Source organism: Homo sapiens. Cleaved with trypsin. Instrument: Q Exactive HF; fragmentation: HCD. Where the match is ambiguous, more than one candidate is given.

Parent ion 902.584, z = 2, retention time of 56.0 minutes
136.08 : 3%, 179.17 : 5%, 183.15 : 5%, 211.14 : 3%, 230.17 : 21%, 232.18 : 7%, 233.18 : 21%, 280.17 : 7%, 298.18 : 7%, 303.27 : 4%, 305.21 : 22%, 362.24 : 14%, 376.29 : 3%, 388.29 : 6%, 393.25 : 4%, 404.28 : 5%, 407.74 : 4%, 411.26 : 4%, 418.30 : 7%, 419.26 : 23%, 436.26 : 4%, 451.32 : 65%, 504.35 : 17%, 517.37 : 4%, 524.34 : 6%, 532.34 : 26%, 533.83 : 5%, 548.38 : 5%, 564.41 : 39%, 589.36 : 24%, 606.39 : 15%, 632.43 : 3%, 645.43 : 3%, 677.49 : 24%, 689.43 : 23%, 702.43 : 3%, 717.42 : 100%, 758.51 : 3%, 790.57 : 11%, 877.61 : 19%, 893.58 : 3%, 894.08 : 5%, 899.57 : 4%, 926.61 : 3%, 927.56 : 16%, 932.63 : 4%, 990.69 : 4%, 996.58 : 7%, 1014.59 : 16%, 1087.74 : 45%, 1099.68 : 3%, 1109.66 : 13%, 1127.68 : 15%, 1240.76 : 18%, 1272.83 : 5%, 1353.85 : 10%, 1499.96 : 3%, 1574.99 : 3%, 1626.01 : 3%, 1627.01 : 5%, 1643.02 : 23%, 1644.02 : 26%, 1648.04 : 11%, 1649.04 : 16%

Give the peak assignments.
451.32: y1
564.41: y2
677.49: y3
790.57: y4
877.61: y5
990.69: y6
1087.74: y7
1272.83: y9
362.24: b1
419.26: b2
532.34: b3
589.36: b4
717.42: b5
927.56: b7
1014.59: b8
1127.68: b9
1240.76: b10
1353.85: b11
996.58: b8-H2O
1109.66: b9-H2O
504.35: a3
689.43: a5
899.57: a7
1099.68: a9
893.58: precursor-H2O++
894.08: precursor-NH3++
183.15: internal PL-CO
211.14: internal PL
280.17: internal PLS-H2O
298.18: internal PLS
411.26: internal PLSL
524.34: internal PLSLL
305.21: intact tag

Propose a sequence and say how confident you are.
#1 [TMTpro]-GGIGQPLSLLLK[TMTpro] (firm)

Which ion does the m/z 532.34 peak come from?
m/z 532.34 is b3: the first 3 residues (GGI), charge 1+.

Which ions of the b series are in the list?
b1, b2, b3, b4, b5, b7, b8, b9, b10 and b11.

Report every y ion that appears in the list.
y1, y2, y3, y4, y5, y6, y7 and y9.

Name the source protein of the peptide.
Malate dehydrogenase, mitochondrial (MDH2, P40926), residues 34 to 45.